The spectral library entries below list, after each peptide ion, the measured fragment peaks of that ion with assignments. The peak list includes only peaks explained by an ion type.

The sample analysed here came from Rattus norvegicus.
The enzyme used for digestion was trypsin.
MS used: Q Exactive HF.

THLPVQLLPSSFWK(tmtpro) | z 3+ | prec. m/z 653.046
```
    110.071	12 = imm H
    120.081	54 = imm F
    157.097	9 = int(PS-CO)
    159.092	26 = imm W
    185.092	8 = int(PS)
    239.114	19 = b2
    305.214	13 = tag ion
    325.187	20 = int(PVQ)
    352.198	38 = b3
    438.272	22 = int(LPVQ)
    451.320	100 = y1
    548.318	18 = b5
    620.373	13 = y2-NH3
    637.400	71 = y2
    676.378	52 = b6
    761.469	8 = a7
    784.469	17 = y3
    789.462	56 = b7
    871.500	15 = y4
    902.545	10 = b8
    1055.585	38 = y6
```
Conf.: 99%